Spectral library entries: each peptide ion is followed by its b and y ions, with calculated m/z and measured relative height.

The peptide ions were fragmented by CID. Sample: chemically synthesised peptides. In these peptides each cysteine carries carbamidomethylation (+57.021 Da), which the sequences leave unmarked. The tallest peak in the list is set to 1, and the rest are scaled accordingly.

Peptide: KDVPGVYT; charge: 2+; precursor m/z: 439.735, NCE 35
244.129 / 0.023 "b_2"
249.140 / 0.003 "b_5(2+)"
283.129 / 0.614 "y_2"
298.674 / 0.010 "b_6(2+)"
343.198 / 0.822 "b_3"
380.205 / 0.218 "b_7(2+)"
382.197 / 0.011 "y_3"
440.250 / 0.001 "b_4"
497.272 / 0.013 "b_5"
536.271 / 1.000 "y_5"
596.340 / 0.917 "b_6"
635.340 / 0.015 "y_6"
750.367 / 0.006 "y_7"
759.404 / 0.748 "b_7"

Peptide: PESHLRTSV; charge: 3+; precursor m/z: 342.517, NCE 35
118.086 / 0.065 "y_1"
205.118 / 0.041 "y_2"
226.100 / 0.355 "b_4(2+)"
227.103 / 0.104 "b_2"
231.637 / 0.002 "y_4(2+)"
288.179 / 0.089 "y_5(2+)"
306.166 / 0.038 "y_3"
314.135 / 0.030 "b_3"
356.709 / 0.134 "y_6(2+)"
360.693 / 0.137 "b_6(2+)"
400.225 / 0.372 "y_7(2+)"
411.217 / 0.083 "b_7(2+)"
451.194 / 0.237 "b_4"
454.733 / 0.735 "b_8(2+)"
462.267 / 0.328 "y_4"
464.746 / 1.000 "y_8(2+)"
564.278 / 0.010 "b_5"
575.351 / 0.354 "y_5"
712.410 / 0.004 "y_6"
720.379 / 0.003 "b_6"
799.442 / 0.001 "y_7"
821.426 / 0.001 "b_7"

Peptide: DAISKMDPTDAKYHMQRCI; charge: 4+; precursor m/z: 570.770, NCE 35
187.071 / 0.026 "b_2"
224.620 / 0.001 "y_3(2+)"
258.145 / 0.003 "b_5(2+)"
282.135 / 0.004 "y_6(3+)"
288.650 / 0.003 "y_4(2+)"
292.133 / 0.003 "y_2"
300.155 / 0.020 "b_3"
323.665 / 0.002 "b_6(2+)"
336.490 / 0.002 "y_7(3+)"
354.170 / 0.012 "y_5(2+)"
379.188 / 0.002 "y_8(3+)"
387.187 / 0.011 "b_4"
422.699 / 0.021 "y_6(2+)"
429.705 / 0.007 "b_8(2+)"
441.210 / 0.016 "y_10(3+)"
448.234 / 0.015 "y_3"
474.892 / 0.009 "y_11(3+)"
479.562 / 0.006 "b_13(3+)"
480.229 / 0.008 "b_9(2+)"
504.231 / 0.025 "y_7(2+)"
507.243 / 0.290 "y_12(3+)"
515.282 / 0.019 "b_5"
545.585 / 0.033 "y_13(3+)"
568.279 / 0.001 "y_8(2+)"
568.929 / 0.001 "b_15(3+)"
573.261 / 0.001 "b_11(2+)"
576.292 / 0.024 "y_4"
603.797 / 0.098 "y_9(2+)"
611.615 / 0.008 "b_16(3+)"
637.308 / 0.011 "b_12(2+)"
646.323 / 0.016 "b_6"
661.311 / 1.000 "y_10(2+)"
663.649 / 0.029 "b_17(3+)"
707.333 / 0.061 "y_5"
711.834 / 0.051 "y_11(2+)"
716.992 / 0.059 "b_18(3+)"
722.348 / 0.013 "y_18(3+)"
760.361 / 0.065 "y_12(2+)"
761.350 / 0.302 "b_7"
787.369 / 0.029 "b_14(2+)"
817.874 / 0.032 "y_13(2+)"
844.392 / 0.012 "y_6"
852.890 / 0.002 "b_15(2+)"
858.403 / 0.004 "b_8"
883.395 / 0.065 "y_14(2+)"
947.442 / 0.004 "y_15(2+)"
959.450 / 0.003 "b_9"
1007.455 / 0.006 "y_7"
1047.500 / 0.001 "y_17(2+)"
1074.477 / 0.010 "b_10"
1135.550 / 0.001 "y_8"
1145.514 / 0.001 "b_11"
1206.587 / 0.001 "y_9"
1273.609 / 0.001 "b_12"
1321.614 / 0.001 "y_10"
1436.673 / 0.001 "b_13"
1519.714 / 0.001 "y_12"

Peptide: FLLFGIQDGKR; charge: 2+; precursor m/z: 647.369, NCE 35
261.160 / 0.400 "b_2"
302.164 / 0.005 "y_5(2+)"
303.214 / 0.015 "y_2"
360.235 / 0.219 "y_3"
374.244 / 0.268 "b_3"
387.217 / 0.078 "y_7(2+)"
460.751 / 0.393 "y_8(2+)"
475.262 / 0.117 "y_4"
517.293 / 1.000 "y_9(2+)"
521.312 / 0.055 "b_4"
560.313 / 0.047 "b_10(2+)"
573.835 / 0.154 "y_10(2+)"
578.334 / 0.115 "b_5"
603.321 / 0.403 "y_5"
691.418 / 0.059 "b_6"
716.405 / 0.188 "y_6"
773.426 / 0.987 "y_7"
819.476 / 0.030 "b_7"
920.495 / 0.851 "y_8"
934.503 / 0.087 "b_8"
991.525 / 0.010 "b_9"
1033.579 / 0.362 "y_9"
1119.620 / 0.044 "b_10"
1146.663 / 0.018 "y_10"

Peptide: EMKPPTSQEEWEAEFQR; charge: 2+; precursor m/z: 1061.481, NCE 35
303.178 / 0.004 "y_2"
389.185 / 0.003 "b_3"
450.218 / 0.034 "b_8(2+)"
450.246 / 0.034 "y_3"
486.238 / 0.008 "b_4"
547.749 / 0.001 "y_8(2+)"
579.261 / 0.025 "b_10(2+)"
579.289 / 0.025 "y_4"
583.291 / 0.001 "b_5"
612.270 / 0.002 "y_9(2+)"
650.326 / 0.047 "y_5"
672.300 / 0.002 "b_11(2+)"
676.299 / 0.005 "y_10(2+)"
684.339 / 0.004 "b_6"
719.815 / 0.002 "y_11(2+)"
736.822 / 0.002 "b_12(2+)"
770.339 / 0.012 "y_12(2+)"
771.371 / 0.009 "b_7"
772.340 / 0.006 "b_13(2+)"
779.368 / 0.027 "y_6"
818.866 / 0.010 "y_13(2+)"
867.392 / 1.000 "y_14(2+)"
899.429 / 0.004 "b_8"
910.396 / 0.001 "b_15(2+)"
931.439 / 0.146 "y_15(2+)"
965.448 / 0.047 "y_7"
974.425 / 0.002 "b_16(2+)"
996.960 / 0.150 "y_16(2+)"
1028.472 / 0.010 "b_9"
1094.490 / 0.035 "y_8"
1157.514 / 0.017 "b_10"
1223.533 / 0.025 "y_9"
1343.594 / 0.005 "b_11"
1351.591 / 0.016 "y_10"
1438.623 / 0.033 "y_11"
1472.636 / 0.013 "b_12"
1539.671 / 0.009 "y_12"
1543.673 / 0.004 "b_13"
1636.724 / 0.042 "y_13"
1672.716 / 0.009 "b_14"
1733.777 / 0.189 "y_14"
1819.784 / 0.004 "b_15"
1861.871 / 0.001 "y_15"
1947.843 / 0.004 "b_16"

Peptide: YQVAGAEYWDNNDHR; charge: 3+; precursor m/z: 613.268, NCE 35
175.119 / 0.001 "y_1"
214.106 / 0.001 "y_3(2+)"
271.128 / 0.001 "y_4(2+)"
292.129 / 0.131 "b_2"
312.178 / 0.006 "y_2"
328.149 / 0.005 "y_5(2+)"
385.662 / 0.001 "y_6(2+)"
391.198 / 0.041 "b_3"
427.205 / 0.002 "y_3"
462.235 / 0.011 "b_4"
478.702 / 0.005 "y_7(2+)"
519.256 / 0.003 "b_5"
541.248 / 0.002 "y_4"
560.234 / 0.014 "y_8(2+)"
590.293 / 0.002 "b_6"
624.755 / 0.008 "y_9(2+)"
655.291 / 0.012 "y_5"
660.274 / 0.016 "y_10(2+)"
688.784 / 0.134 "y_11(2+)"
719.336 / 0.002 "b_7"
724.303 / 0.389 "y_12(2+)"
770.318 / 0.009 "y_6"
773.837 / 1.000 "y_13(2+)"
837.866 / 0.032 "y_14(2+)"
882.399 / 0.002 "b_8"
956.397 / 0.006 "y_7"
1068.479 / 0.001 "b_9"
1119.460 / 0.004 "y_8"
1183.505 / 0.001 "b_10"
1248.503 / 0.001 "y_9"
1319.540 / 0.001 "y_10"
1526.618 / 0.001 "b_13"